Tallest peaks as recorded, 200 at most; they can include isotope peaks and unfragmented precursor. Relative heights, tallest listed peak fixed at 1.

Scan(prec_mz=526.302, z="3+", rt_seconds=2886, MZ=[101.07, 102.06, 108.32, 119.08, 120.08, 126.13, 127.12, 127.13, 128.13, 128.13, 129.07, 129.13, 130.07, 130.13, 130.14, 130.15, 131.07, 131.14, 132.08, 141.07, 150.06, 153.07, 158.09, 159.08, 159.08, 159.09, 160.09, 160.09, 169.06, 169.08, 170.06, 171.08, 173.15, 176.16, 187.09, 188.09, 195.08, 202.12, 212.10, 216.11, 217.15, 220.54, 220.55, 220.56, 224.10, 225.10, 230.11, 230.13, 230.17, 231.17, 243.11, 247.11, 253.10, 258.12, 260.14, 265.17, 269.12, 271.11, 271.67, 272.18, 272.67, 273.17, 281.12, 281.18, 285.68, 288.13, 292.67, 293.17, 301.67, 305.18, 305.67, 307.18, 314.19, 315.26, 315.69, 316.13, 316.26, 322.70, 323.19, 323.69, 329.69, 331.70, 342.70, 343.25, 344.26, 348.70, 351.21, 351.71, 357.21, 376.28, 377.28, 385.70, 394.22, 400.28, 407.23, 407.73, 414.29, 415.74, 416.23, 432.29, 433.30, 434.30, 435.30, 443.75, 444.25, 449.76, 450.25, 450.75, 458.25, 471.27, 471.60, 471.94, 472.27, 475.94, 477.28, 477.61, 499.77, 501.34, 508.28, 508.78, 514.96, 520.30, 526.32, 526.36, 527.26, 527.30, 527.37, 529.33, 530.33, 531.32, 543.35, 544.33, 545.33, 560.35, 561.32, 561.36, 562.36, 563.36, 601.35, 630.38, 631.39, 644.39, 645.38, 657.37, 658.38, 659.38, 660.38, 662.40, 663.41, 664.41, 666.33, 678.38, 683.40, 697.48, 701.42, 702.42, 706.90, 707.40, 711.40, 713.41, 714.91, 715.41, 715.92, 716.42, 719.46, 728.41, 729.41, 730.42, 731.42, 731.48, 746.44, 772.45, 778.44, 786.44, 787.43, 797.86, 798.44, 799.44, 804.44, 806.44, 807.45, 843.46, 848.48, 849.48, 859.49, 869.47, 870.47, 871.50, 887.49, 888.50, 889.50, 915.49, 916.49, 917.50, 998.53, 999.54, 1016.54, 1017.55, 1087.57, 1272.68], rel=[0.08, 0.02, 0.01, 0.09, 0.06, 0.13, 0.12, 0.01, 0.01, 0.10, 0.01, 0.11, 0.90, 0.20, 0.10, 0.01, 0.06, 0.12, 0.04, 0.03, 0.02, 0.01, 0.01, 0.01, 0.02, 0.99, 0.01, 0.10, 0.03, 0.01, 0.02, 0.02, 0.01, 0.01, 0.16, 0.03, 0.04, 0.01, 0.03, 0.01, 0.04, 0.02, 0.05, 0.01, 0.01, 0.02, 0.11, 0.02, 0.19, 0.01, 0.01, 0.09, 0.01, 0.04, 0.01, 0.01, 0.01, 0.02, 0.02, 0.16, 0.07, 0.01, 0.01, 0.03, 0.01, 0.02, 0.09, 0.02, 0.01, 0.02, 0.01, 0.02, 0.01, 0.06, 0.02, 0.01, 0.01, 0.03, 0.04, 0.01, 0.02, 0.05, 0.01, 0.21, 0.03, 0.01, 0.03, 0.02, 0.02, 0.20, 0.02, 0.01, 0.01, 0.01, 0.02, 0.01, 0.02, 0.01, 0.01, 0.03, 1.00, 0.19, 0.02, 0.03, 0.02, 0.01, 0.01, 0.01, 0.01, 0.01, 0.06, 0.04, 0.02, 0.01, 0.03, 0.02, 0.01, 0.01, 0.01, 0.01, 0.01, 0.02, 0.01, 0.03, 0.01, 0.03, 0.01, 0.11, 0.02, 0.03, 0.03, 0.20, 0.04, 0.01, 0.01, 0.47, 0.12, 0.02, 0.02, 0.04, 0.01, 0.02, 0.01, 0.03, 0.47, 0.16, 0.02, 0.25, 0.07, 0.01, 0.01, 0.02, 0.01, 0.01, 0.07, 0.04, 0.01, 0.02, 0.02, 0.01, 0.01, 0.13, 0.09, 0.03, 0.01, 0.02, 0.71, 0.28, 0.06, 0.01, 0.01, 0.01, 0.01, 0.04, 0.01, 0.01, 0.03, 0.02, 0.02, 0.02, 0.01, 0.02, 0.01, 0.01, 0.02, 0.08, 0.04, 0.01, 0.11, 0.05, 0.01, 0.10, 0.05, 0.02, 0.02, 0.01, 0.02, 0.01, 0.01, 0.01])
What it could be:
* [+229.1629]-IWEAWTQGK[+229.1629], probability 0.99
PTMs: a TMT 6/10/11-plex tag on the N-terminus and a TMT 6/10/11-plex tag on K9; Molecular formula: C69[13C]8H115N15[15N]2O18; Calculated mass: 1575.8815 Da; Share of listed intensity explained: 69%; Backbone bonds with an ion: 8 of 8; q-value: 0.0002; Protein match: ATP-dependent helicase (DQK91_13335, A0A6P1ZEV6); Taxon: Oceanidesulfovibrio marinus; Order not fixed by the main ion series: none
Assigned peaks: 101.07 = imm(Q); 102.06 = imm(E); 126.13 = reporter; 127.12 = reporter; 127.13 = reporter; 128.13 = reporter; 128.13 = reporter; 129.13 = reporter; 130.13 = reporter; 130.14 = reporter; 130.15 = reporter; 131.14 = reporter; 159.09 = imm(W); 160.09 = imm(W) isotope; 202.12 = int TQ-CO; 212.10 = int TQ-H2O; 217.15 = y2 2+; 230.11 = int TQ; 230.13 = int AW-CO; 230.17 = intact tag; 231.17 = intact tag isotope; 258.12 = int AW; 260.14 = int WT-CO; 272.67 = y3-NH3 2+; 273.17 = y3-NH3 2+ isotope; 281.18 = y3 2+; 288.13 = int WT; 315.26 = a1; 316.13 = int WE; 316.26 = a1 isotope; 322.70 = y4-H2O 2+; 323.19 = y4-NH3 2+; 323.69 = y4-NH3 2+ isotope; 331.70 = y4 2+; 343.25 = b1; 344.26 = b1 isotope; 376.28 = y1; 377.28 = y1 isotope; 415.74 = y5-H2O 2+; 416.23 = y5-NH3 2+; 433.30 = y2; 434.30 = y2 isotope; 435.30 = y2 2nd isotope; 501.34 = a2; 520.30 = prec-H2O 3+; 529.33 = b2; 530.33 = b2 isotope; 543.35 = y3-H2O; 544.33 = y3-NH3; 545.33 = y3-NH3 isotope; 561.36 = y3; 562.36 = y3 isotope; 563.36 = y3 2nd isotope; 630.38 = a3; 631.39 = a3 isotope; 644.39 = y4-H2O; 645.38 = y4-NH3; 658.38 = b3; 659.38 = b3 isotope; 660.38 = b3 2nd isotope; 662.40 = y4; 663.41 = y4 isotope; 664.41 = y4 2nd isotope; 701.42 = a4; 702.42 = a4 isotope; 711.40 = b4-H2O; 729.41 = b4; 730.42 = b4 isotope; 731.42 = b4 2nd isotope; 848.48 = y5; 849.48 = y5 isotope; 887.49 = a5; 888.50 = a5 isotope; 889.50 = a5 2nd isotope; 915.49 = b5; 916.49 = b5 isotope; 917.50 = b5 2nd isotope; 998.53 = b6-H2O; 999.54 = b6-H2O isotope; 1016.54 = b6; 1017.55 = b6 isotope

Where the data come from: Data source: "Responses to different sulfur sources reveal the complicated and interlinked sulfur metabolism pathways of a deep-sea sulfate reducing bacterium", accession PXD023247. The sample was prepared from Oceanidesulfovibrio marinus. Experimental condition: run type: fraction series; strain: CS1; material: cells. Cleavage enzyme: trypsin. Spectra were acquired by HCD fragmentation; the instrument was Q Exactive Plus.